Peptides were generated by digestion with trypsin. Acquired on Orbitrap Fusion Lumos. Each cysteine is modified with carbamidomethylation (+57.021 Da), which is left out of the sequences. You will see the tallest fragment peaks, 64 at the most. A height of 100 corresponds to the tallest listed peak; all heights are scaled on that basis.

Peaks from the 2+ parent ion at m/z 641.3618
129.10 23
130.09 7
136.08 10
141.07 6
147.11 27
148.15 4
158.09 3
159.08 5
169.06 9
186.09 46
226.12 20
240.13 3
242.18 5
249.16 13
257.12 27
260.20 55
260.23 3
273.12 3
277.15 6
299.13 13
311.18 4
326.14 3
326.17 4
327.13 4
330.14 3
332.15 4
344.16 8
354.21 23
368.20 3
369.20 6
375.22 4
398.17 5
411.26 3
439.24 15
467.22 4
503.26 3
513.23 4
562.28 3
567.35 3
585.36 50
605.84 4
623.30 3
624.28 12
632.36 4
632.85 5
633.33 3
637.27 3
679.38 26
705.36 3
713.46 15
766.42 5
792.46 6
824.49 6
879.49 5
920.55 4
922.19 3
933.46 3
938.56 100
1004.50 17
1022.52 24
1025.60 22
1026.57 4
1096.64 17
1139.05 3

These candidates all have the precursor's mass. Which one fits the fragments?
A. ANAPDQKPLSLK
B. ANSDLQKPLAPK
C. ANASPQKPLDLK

Choice C, ANASPQKPLDLK. The b and y ions that match come to 8 for A, 5 for B and 13 for C.

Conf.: 99%
Peak labels: 129.10 -> y(1)-H2O, 130.09 -> y(1)-NH3, 141.07 -> internal AS-H2O, 147.11 -> y(1), 158.09 -> a(2), 159.08 -> internal AS, 169.06 -> b(2)-NH3, 186.09 -> b(2), 226.12 -> internal PQ, 242.18 -> y(2)-H2O, 257.12 -> b(3), 260.20 -> y(2), 273.12 -> internal NAS, 327.13 -> b(4)-NH3, 344.16 -> b(4), 354.21 -> internal PQK, 375.22 -> y(3), 567.35 -> y(5)-H2O, 585.36 -> y(5), 605.84 -> y(11)(2+), 632.36 -> parent-H2O(2+), 632.85 -> parent-NH3(2+), 679.38 -> internal PQKPLD, 713.46 -> y(6), 824.49 -> y(7)-NH3, 920.55 -> y(8)-H2O, 938.56 -> y(8), 1022.52 -> b(10), 1025.60 -> y(9), 1096.64 -> y(10)